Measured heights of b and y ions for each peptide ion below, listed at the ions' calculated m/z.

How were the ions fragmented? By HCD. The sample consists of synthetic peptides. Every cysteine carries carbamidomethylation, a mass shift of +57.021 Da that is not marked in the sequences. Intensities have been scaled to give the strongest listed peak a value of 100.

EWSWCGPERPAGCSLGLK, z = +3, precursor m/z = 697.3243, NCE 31
147.113 = 13 "y1+" / 260.197 = 6 "y2+" / 316.129 = 7 "b2+" /
317.218 = 13 "y3+" / 403.161 = 3 "b3+" / 430.302 = 3 "y4+" /
451.742 = 1 "y9++" / 517.334 = 2 "y5+" / 529.792 = 5 "y10++" /
594.314 = 1 "y11++" / 642.840 = 22 "y12++" / 671.351 = 89 "y13++" /
734.387 = 3 "y7+" / 751.366 = 100 "y14++" / 805.424 = 1 "y8+" /
844.406 = 30 "y15++" / 887.922 = 76 "y16++" / 902.476 = 10 "y9+" /
980.961 = 1 "y17++" / 1058.578 = 2 "y10+" / 1341.694 = 3 "y13+" /
1356.579 = 1 "b11+"

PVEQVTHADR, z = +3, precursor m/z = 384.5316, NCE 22
175.119 = 8 "y1+" / 197.128 = 22 "b2+" / 249.625 = 25 "y4++" /
361.183 = 22 "y3+" / 396.206 = 9 "b7++" / 413.712 = 10 "y7++" /
454.230 = 17 "b4+" / 478.233 = 100 "y8++" / 489.238 = 13 "b9++" /
498.242 = 32 "y4+" / 527.767 = 91 "y9++" / 553.298 = 11 "b5+" /
599.290 = 13 "y5+" / 698.358 = 11 "y6+"

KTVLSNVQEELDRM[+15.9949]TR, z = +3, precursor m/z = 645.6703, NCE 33
175.119 = 60 "y1+" / 212.105 = 2 "y3++" / 230.150 = 36 "b2+" /
276.167 = 15 "y2+" / 290.155 = 32 "y4++" / 322.192 = 1 "b6++" /
329.218 = 15 "b3+" / 371.727 = 1 "b7++" / 404.211 = 7 "y6++" /
423.202 = 5 "y3+" / 442.302 = 9 "b4+" / 468.732 = 14 "y7++" /
500.277 = 1 "b9++" / 529.334 = 2 "b5+" / 533.253 = 3 "y8++" /
579.303 = 23 "y4+" / 597.283 = 9 "y9++" / 643.377 = 4 "b6+" /
646.817 = 16 "y10++" / 694.330 = 2 "y5+" / 703.838 = 17 "y11++" /
742.446 = 2 "b7+" / 747.354 = 86 "y12++" / 803.896 = 86 "y13++" /
807.414 = 4 "y6+" / 853.431 = 100 "y14++" / 903.954 = 98 "y15++"

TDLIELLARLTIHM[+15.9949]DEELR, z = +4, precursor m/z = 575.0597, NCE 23
175.119 = 1 "y1+" / 217.082 = 30 "b2+" / 288.203 = 3 "y2+" /
330.166 = 16 "b3+" / 404.679 = 1 "y6++" / 443.250 = 4 "b4+" /
473.208 = 1 "y7++" / 476.914 = 1 "y11+++" / 500.593 = 2 "y12+++" /
513.303 = 1 "b9++" / 529.750 = 1 "y8++" / 538.287 = 2 "y13+++" /
546.308 = 1 "b14+++" / 572.293 = 1 "b5+" / 618.996 = 54 "y15+++" /
636.816 = 1 "y10++" / 656.691 = 62 "y16+++" / 661.315 = 1 "y5+" /
685.377 = 1 "b6+" / 694.386 = 100 "y17+++" / 732.728 = 18 "y18+++" /
750.385 = 1 "y12++" / 806.927 = 1 "y13++" / 808.351 = 1 "y6+" /
863.469 = 1 "y14++" / 927.991 = 3 "y15++"

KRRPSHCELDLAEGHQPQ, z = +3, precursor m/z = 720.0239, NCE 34
147.076 = 44 "y1+" / 244.129 = 100 "y2+" / 441.304 = 3 "b3+" /
526.264 = 4 "b8++" / 582.806 = 3 "b9++" / 640.320 = 38 "b10++" /
696.862 = 5 "b11++" / 732.380 = 9 "b12++" / 796.902 = 21 "b13++" /
825.412 = 47 "b14++" / 893.942 = 26 "b15++" / 957.971 = 30 "b16++" /
1279.632 = 3 "b10+"

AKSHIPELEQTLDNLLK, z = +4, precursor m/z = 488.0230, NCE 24
147.113 = 12 "y1+" / 187.144 = 3 "y3++" / 260.197 = 5 "y2+" /
269.161 = 14 "b5++" / 358.221 = 13 "y6++" / 378.536 = 5 "b10+++" /
408.745 = 3 "y7++" / 412.219 = 6 "b11+++" / 424.230 = 21 "b4+" /
438.751 = 17 "b8++" / 487.324 = 14 "y4+" / 503.272 = 47 "b9++" /
537.314 = 23 "b5+" / 567.301 = 43 "b10++" / 602.351 = 100 "y5+" /
617.825 = 62 "b11++" / 658.359 = 3 "y11++" / 674.367 = 6 "b12++" /
706.885 = 4 "y12++" / 715.435 = 43 "y6+" / 788.902 = 3 "b14++" /
816.483 = 21 "y7+" / 845.444 = 8 "b15++"

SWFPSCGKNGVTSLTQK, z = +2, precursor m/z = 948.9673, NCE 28
147.113 = 2 "y1+" / 274.119 = 39 "b2+" / 275.171 = 5 "y2+" /
376.219 = 9 "y3+" / 421.187 = 9 "b3+" / 489.303 = 3 "y4+" /
576.335 = 5 "y5+" / 646.835 = 3 "y12++" / 677.383 = 5 "y6+" /
690.351 = 4 "y13++" / 738.877 = 100 "y14++" / 812.412 = 49 "y15++" /
833.473 = 3 "y8+" / 947.516 = 7 "y9+" / 1064.462 = 1 "b9+" /
1132.632 = 6 "y11+" / 1220.552 = 3 "b11+" / 1292.663 = 3 "y12+" /
1321.599 = 2 "b12+" / 1379.695 = 1 "y13+" / 1476.748 = 27 "y14+" /
1623.816 = 2 "y15+"